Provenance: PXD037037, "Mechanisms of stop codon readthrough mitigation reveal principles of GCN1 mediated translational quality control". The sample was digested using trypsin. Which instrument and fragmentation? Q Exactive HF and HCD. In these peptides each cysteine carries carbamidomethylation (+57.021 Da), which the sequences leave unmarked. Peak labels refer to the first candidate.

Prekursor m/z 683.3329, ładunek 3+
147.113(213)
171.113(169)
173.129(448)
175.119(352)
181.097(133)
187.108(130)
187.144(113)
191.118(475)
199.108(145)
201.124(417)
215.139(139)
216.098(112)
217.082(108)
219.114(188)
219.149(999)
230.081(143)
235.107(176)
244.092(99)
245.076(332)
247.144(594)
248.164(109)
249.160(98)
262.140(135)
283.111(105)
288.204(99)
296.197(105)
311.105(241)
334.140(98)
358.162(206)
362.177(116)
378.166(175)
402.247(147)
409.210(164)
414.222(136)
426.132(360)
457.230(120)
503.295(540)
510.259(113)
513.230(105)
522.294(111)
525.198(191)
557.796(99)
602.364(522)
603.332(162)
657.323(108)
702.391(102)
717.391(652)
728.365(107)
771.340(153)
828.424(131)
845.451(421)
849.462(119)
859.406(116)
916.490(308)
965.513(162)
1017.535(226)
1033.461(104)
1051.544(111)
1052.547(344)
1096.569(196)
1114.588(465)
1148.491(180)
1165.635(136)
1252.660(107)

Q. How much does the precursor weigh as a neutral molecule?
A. The calculation (m/z − 1.00728) × 3 returns 2046.977 Da.

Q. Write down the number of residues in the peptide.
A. Residue count: 17.

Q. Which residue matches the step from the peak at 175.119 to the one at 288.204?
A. That is a gap of 113.085, so it matches leucine or isoleucine (L/I) (residue mass 113.084).

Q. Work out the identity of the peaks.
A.
  175.119 y1 +R
  288.204 y2 +I
  402.247 y3 +N
  503.295 y4 +T
  602.364 y5 +V
  717.391 y6 +D
  845.451 y7 +Q
  916.490 y8 +A
  1017.535 y9 +T
  1114.588 y10 +P
  557.796 y10++
  247.144 b2 +VF
  771.340 b6
  828.424 y7-NH3
  414.222 y7-H2O++
  1096.569 y10-H2O
  219.149 a2
  171.113 internal PT-CO
  173.129 internal VT-CO
  181.097 internal PT-H2O
  199.108 internal PT
  201.124 internal VT
  216.098 internal TN
  244.092 internal QD
  283.111 internal YM(+15.99)-CO
  311.105 internal YM(+15.99)
  378.166 internal VDY
  426.132 internal DYM(+15.99)
  513.230 internal PTAQD

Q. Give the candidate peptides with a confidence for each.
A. VFVDYM(+15.99)YPTAQDVTNIR
Chance of being right: 0.99
Alternative assignments: none

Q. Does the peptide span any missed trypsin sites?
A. Missed sites: 0.

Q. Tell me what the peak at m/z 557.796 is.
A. That peak, m/z 557.796, is y10++: the last 10 residues (PTAQDVTNIR), charge 2+.